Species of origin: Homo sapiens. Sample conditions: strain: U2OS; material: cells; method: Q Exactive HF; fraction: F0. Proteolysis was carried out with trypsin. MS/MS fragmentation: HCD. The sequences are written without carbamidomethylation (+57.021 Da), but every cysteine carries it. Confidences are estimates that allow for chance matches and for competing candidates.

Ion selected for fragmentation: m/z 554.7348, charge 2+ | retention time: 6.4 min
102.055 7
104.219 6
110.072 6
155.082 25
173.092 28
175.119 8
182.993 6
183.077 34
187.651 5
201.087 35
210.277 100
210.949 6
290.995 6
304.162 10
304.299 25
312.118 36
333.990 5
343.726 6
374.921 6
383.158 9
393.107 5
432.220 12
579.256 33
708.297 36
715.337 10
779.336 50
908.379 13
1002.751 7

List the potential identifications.
EAEAEM[Oxidation]QER (confidence 99%)

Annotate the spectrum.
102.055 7 a1
104.219 6 ?
110.072 6 ?
155.082 25 ?
173.092 28 a2
175.119 8 y1
182.993 6 ?
183.077 34 b2-H2O
187.651 5 ?
201.087 35 b2
210.277 100 ?
210.949 6 ?
290.995 6 ?
304.162 10 y2
304.299 25 ?
312.118 36 b3-H2O
333.990 5 ?
343.726 6 ?
374.921 6 ?
383.158 9 b4-H2O
393.107 5 ?
432.220 12 y3
579.256 33 y4
708.297 36 y5
715.337 10 y6-CH4SO
779.336 50 y6
908.379 13 y7
1002.751 7 ?

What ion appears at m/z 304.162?
m/z 304.162 is assigned as y2, that is, the last 2 residues (ER), charge 1+.

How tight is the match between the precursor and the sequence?
Error in ppm: +4.3 (calculated m/z 554.7324).